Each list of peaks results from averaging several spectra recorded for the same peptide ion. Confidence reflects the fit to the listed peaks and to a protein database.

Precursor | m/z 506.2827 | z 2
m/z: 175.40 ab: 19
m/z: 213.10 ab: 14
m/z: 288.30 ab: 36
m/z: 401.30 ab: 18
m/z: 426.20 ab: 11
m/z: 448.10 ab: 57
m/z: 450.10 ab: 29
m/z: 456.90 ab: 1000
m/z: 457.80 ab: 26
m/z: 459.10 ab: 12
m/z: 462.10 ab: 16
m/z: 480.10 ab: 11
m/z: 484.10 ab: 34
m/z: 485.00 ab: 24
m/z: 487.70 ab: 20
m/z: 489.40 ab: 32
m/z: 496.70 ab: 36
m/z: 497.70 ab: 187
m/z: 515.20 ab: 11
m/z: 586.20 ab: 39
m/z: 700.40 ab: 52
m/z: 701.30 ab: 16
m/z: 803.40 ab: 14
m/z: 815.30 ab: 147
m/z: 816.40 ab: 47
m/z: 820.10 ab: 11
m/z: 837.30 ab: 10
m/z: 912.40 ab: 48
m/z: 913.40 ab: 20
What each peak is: y2 = 288.30; y3 = 401.30; y5 = 586.20; y6 = 700.40; y7 = 815.30; y8 = 912.40; y8^2+ = 456.90; b4 = 426.20; y6 isotope = 701.30; y7 isotope = 816.40; y8 isotope = 913.40
Top hit: VPDNANIIR - 99%
Calculated monoisotopic mass: 1010.5509 Da; Species: Escherichia coli; Order not shown by the fragments: A5-N6, I8-R9

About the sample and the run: In terms of species, the sample is from Escherichia coli. Note that fragmentation was by CID. Fragment tolerance: 0.5 m/z.